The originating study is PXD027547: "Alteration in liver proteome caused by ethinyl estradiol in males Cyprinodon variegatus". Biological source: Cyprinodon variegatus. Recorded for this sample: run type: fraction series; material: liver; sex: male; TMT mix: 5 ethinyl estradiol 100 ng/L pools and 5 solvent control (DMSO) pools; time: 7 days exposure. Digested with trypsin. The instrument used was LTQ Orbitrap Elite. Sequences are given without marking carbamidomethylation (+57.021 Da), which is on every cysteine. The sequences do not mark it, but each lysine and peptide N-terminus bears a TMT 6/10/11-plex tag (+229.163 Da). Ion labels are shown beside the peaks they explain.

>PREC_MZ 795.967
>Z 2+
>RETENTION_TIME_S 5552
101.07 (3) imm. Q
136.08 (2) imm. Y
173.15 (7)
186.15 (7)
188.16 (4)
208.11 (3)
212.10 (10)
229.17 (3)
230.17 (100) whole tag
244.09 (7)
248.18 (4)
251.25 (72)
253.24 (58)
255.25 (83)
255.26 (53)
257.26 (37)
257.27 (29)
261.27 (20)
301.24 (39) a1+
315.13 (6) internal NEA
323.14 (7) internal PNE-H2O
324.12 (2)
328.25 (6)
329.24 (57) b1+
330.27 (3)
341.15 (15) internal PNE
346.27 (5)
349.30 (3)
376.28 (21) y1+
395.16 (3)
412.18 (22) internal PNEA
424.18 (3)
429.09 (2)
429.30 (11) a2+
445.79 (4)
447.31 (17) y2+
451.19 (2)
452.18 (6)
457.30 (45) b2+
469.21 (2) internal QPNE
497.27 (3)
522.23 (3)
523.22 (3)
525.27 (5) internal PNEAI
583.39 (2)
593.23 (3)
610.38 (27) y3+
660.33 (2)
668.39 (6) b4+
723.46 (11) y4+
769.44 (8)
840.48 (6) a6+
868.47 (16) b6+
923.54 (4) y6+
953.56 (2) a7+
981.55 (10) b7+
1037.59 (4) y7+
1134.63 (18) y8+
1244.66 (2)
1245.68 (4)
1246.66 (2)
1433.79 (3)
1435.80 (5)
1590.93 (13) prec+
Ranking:
  VQPNEAIYAK	99%
Monoisotopic mass: 1589.9183 Da; Matched intensity: 50%; Backbone bonds with an ion: 8 of 9; Protein: Glucose-6-phosphate 1-dehydrogenase (A0A3Q2D628); Residues: 392-401; Measured neutral mass: 1589.919 Da